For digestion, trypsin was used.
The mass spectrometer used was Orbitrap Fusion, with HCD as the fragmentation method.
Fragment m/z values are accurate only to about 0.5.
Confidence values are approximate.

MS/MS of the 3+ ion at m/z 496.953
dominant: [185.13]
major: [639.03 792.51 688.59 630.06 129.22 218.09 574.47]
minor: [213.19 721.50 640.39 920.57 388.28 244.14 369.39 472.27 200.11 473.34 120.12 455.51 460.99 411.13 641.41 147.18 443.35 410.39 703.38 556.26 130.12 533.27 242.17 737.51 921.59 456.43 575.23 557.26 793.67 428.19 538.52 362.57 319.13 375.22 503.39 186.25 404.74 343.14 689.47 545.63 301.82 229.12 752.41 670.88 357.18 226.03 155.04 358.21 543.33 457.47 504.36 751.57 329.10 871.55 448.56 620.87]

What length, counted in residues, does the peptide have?
14 residues.

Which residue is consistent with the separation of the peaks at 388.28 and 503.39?
Measured gap 115.11 versus residue mass 115.03: a match to aspartate (D).

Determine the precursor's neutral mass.
Using (m/z − 1.00728) × 3, the mass is 1487.837 Da.

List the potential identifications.
LVENIKAFADAVAK, probability 99%

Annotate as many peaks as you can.
| m/z | ion |
|---|---|
| 147.18 | y1 |
| 218.09 | y2 |
| 388.28 | y4 |
| 503.39 | y5 |
| 721.50 | y7 |
| 792.51 | y8 |
| 920.57 | y9 |
| 460.99 | y9++ |
| 639.03 | y12++ |
| 688.59 | y13++ |
| 213.19 | b2 |
| 129.22 | y1-H2O |
| 200.11 | y2-H2O |
| 556.26 | y6-H2O |
| 703.38 | y7-H2O |
| 630.06 | y12-H2O++ |
| 185.13 | a2 |
| 574.47 | y6 or y11++ |
| 120.12 | F immonium |
| 793.67 | y8 isotope |
| 921.59 | y9 isotope |

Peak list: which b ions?
b2.

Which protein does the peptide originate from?
Large ribosomal subunit protein uL1 (rplA, A9W8M1), residues 185 to 198.